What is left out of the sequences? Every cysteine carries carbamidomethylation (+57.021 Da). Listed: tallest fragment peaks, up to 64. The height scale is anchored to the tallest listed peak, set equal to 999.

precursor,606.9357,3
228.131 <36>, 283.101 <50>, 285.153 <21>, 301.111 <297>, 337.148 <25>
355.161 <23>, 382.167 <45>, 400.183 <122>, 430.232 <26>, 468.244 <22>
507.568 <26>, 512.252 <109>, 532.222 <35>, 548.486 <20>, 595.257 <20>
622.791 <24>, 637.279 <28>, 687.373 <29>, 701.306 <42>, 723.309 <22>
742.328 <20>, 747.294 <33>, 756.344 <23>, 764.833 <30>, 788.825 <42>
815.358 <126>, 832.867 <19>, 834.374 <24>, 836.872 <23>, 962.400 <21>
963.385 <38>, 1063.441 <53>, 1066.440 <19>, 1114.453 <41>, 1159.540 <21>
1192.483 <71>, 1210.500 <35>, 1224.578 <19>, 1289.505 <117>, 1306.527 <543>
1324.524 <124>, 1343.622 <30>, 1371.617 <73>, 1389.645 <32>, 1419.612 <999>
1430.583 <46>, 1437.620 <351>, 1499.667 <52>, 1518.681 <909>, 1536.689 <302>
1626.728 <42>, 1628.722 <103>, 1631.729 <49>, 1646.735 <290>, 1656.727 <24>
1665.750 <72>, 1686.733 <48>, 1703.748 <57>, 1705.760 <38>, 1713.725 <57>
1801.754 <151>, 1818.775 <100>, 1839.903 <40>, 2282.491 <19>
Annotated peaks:
mz,ion
747.294,y6
962.400,y8 +SQ
1063.441,y9 +T
532.222,y9(2+)
1192.483,y10 +E
1306.527,y11 +N
1419.612,y12 +I
1518.681,y13 +V
1646.735,y14 +Q
1703.748,y15 +G
301.111,b3 +DGQ
400.183,b4 +V
756.344,b7 +INE
788.825,b14(2+)
1289.505,y11-NH3
701.306,y12-H2O(2+)
1628.722,y14-H2O
815.358,y14-NH3(2+)
1686.733,y15-NH3
283.101,b3-H2O
382.167,b4-H2O
836.872,b15-NH3(2+)
1818.775,parent
228.131,internal QV
285.153,internal GQV
Putative peptide: DGQVINETSQHHDDLE[Dehydrated] (55%); DGQVINETSQHHD[Dehydrated]DLE (15%); DGQVINETSQHHDD[Dehydrated]LE (15%); something unlisted (15%)
Observed mass: 1817.785 Da

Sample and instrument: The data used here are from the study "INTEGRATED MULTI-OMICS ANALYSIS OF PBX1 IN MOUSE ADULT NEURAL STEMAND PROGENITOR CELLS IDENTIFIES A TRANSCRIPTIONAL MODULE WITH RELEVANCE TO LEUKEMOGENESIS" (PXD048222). Taxon: Mus musculus. The sample was digested using trypsin. The instrument in this experiment was timsTOF Pro 2. Fragment peaks have been charge-reduced to 1+ wherever their charge could be determined.